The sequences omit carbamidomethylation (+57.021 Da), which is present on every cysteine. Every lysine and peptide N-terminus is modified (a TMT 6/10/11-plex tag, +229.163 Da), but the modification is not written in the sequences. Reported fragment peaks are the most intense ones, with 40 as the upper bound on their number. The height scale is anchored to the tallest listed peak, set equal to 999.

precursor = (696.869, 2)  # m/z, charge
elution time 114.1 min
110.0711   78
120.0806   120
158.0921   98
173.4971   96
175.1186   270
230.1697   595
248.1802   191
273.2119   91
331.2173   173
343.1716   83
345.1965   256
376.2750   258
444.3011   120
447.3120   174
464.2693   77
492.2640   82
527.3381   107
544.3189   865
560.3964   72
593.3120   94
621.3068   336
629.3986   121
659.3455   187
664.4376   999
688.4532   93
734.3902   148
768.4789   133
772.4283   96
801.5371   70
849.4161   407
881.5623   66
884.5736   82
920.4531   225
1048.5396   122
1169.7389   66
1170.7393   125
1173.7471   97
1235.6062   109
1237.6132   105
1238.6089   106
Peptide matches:
- DEFVELNAAR - tentative, 40%
- EDFVELNAAR - doubtful, 35%
Neutral mass: 1391.723 Da
Marked peaks, taking the likeliest candidate: F immonium (120.0806), y1-NH3 (158.0921), y1 (175.1186), tag ion (230.1697), b1 (345.1965), y5 (544.3189), a3 (593.3120), b3 (621.3068), y7 (772.4283), b5 (849.4161), y9 (1048.5396)

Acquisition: The biological source of the sample is Sus scrofa domesticus. Recorded for this sample: strain: Large White; material: myocardial tissue. Protease used: trypsin. Instrument: Orbitrap Fusion; fragmentation: HCD.